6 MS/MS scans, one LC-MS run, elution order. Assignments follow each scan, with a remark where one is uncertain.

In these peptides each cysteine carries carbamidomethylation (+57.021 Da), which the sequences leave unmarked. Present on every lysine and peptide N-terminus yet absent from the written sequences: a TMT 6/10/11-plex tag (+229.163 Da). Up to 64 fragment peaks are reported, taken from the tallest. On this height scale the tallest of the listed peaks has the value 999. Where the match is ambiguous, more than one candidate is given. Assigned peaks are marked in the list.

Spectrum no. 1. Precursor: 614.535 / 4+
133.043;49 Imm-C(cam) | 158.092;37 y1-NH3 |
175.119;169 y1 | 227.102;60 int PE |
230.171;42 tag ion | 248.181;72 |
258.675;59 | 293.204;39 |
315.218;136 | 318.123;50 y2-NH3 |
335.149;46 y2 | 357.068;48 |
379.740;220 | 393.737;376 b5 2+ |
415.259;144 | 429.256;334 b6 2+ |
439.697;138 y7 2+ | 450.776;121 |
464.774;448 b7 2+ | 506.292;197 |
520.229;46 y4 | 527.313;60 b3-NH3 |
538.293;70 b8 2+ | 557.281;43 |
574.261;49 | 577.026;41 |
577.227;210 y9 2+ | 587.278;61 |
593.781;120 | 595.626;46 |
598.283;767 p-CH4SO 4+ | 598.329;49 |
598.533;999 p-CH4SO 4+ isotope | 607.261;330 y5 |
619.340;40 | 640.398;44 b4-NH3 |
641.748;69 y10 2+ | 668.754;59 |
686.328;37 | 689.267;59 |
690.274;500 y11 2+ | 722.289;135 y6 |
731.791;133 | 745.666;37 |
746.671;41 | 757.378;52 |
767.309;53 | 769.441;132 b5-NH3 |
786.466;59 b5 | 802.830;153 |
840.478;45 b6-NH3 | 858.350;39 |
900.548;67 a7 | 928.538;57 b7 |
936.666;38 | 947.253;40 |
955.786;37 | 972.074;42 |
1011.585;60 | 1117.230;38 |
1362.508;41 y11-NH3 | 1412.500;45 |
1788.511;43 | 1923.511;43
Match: RGTIEAAM[+15.9949]PECDRDSGQCR via the M+1 peak
Match confidence: 0.99
Runners-up: none in contention

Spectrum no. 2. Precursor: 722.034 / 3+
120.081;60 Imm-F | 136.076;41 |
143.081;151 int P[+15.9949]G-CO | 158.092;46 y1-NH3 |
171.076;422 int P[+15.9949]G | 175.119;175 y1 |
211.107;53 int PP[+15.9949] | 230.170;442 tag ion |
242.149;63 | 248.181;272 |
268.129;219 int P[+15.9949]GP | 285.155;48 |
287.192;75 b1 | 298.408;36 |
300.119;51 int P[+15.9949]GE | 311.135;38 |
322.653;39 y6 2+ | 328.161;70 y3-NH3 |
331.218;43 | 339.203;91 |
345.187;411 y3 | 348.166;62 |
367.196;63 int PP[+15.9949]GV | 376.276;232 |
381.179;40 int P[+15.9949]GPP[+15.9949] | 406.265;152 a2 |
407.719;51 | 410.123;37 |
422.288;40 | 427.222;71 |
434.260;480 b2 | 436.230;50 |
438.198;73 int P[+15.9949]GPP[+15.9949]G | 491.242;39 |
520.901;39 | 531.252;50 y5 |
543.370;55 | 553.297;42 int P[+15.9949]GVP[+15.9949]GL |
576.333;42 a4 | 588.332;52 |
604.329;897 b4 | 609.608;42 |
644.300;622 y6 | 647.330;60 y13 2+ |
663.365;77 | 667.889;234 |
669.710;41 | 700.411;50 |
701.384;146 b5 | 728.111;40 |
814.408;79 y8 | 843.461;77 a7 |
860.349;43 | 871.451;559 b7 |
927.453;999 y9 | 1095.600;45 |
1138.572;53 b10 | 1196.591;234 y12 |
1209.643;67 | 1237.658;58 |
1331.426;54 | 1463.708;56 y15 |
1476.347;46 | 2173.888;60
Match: GFP[+15.9949]GPP[+15.9949]GPP[+15.9949]GVP[+15.9949]GLP[+15.9949]GEP[+15.9949]GR
Match confidence: 0.70
Runners-up: none in contention

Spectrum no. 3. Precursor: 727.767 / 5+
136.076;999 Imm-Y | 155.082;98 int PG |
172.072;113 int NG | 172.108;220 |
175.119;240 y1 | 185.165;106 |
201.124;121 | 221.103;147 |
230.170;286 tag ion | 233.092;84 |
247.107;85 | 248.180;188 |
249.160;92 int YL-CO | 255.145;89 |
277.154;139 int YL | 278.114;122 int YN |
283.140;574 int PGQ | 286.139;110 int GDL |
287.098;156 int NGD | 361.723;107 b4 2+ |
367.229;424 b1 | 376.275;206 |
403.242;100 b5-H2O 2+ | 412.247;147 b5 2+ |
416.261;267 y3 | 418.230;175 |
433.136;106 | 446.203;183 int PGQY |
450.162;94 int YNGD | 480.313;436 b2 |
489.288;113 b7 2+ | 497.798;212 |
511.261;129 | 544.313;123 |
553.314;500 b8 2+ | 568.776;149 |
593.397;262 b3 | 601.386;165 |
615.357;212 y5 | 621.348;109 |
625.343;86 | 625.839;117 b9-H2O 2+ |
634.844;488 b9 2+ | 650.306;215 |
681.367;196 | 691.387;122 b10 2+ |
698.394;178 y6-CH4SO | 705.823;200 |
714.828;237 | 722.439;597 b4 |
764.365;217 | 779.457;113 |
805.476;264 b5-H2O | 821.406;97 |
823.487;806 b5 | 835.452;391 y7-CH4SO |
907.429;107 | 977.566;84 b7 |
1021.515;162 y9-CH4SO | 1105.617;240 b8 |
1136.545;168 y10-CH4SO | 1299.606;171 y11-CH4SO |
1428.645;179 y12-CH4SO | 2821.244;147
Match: HLLETPGQYLVYNGDLVEYDADHM[+15.9949]AQLQR via the M+1 peak
Match confidence: 0.75
Runners-up: HLLETPGQYLVYN[+0.9840]GDLVEYDADHM[+15.9949]AQLQR - 0.10
The extra dalton could be deamidation or an isotope peak.

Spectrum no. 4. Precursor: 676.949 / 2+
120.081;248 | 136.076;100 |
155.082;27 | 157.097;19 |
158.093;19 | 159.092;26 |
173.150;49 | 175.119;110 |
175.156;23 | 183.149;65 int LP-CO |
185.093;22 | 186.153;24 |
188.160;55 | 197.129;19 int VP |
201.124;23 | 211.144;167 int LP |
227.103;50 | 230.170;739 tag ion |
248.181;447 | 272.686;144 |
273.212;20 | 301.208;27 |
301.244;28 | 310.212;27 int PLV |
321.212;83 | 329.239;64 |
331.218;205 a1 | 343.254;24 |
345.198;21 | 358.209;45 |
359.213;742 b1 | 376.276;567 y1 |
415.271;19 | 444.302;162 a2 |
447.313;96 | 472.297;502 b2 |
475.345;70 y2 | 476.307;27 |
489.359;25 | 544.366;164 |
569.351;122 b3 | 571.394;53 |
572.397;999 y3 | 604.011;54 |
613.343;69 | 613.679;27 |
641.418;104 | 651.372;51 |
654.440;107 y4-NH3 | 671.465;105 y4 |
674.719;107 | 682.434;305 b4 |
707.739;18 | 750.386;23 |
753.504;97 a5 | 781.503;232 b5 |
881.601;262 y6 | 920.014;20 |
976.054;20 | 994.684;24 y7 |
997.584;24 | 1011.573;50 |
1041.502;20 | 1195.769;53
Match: ELPLVPVK
Match confidence: 0.99
Runners-up: none in contention

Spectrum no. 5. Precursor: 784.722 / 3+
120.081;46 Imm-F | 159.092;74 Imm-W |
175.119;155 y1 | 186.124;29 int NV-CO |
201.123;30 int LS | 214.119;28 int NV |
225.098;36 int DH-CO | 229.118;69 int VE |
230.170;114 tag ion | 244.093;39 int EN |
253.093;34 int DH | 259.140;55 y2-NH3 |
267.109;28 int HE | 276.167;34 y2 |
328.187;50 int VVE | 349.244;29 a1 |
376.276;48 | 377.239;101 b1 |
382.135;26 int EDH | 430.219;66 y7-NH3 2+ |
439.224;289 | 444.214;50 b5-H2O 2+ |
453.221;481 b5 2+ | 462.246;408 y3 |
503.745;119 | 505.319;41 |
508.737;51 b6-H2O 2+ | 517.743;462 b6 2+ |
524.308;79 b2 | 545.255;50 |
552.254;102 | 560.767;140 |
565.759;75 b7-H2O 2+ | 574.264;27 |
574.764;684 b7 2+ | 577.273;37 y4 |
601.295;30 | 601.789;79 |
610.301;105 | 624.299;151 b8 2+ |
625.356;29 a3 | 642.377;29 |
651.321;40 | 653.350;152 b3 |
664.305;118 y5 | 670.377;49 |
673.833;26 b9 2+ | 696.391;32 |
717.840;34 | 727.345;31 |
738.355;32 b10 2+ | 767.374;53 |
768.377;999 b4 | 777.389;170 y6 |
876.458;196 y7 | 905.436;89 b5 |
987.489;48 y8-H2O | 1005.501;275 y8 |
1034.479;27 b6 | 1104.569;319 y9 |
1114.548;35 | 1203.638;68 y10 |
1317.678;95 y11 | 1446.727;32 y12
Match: FFEDHENVVEVLSDWTR via the M+1 peak
Match confidence: 0.99
Runners-up: none in contention

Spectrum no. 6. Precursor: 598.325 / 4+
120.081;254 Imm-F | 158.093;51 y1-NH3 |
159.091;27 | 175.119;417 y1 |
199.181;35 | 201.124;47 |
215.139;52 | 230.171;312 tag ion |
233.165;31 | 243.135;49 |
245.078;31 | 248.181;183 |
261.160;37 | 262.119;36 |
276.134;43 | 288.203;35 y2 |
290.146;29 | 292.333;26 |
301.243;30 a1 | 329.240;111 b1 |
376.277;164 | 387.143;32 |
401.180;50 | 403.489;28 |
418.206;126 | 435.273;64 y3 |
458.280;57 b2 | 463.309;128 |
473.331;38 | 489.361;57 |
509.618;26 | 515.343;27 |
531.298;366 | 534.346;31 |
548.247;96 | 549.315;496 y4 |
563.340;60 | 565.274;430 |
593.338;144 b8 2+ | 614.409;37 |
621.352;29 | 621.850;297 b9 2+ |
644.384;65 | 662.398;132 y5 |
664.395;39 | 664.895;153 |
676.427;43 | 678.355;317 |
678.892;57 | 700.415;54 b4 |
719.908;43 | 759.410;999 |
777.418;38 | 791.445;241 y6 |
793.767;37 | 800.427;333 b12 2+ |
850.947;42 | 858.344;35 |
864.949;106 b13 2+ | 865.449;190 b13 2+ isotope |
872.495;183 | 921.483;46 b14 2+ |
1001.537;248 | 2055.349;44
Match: VELESRLEGLT[+27.9949]DEINFLR
Match confidence: 0.85
Runners-up: none in contention

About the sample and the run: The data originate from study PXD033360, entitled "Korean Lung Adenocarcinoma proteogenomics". Sampled organism(s): Homo sapiens. Cryo-pulverized tissue lysed in 8 M urea, reduced, alkylated, LysC/trypsin digested, TMT 10-plex labelled, high-pH reversed-phase fractionated (24 fractions), nanoLC C18 50 cm, 180 min gradient, Q Exactive DDA HCD. enzyme=trypsin. Run on Q Exactive, fragmented with HCD.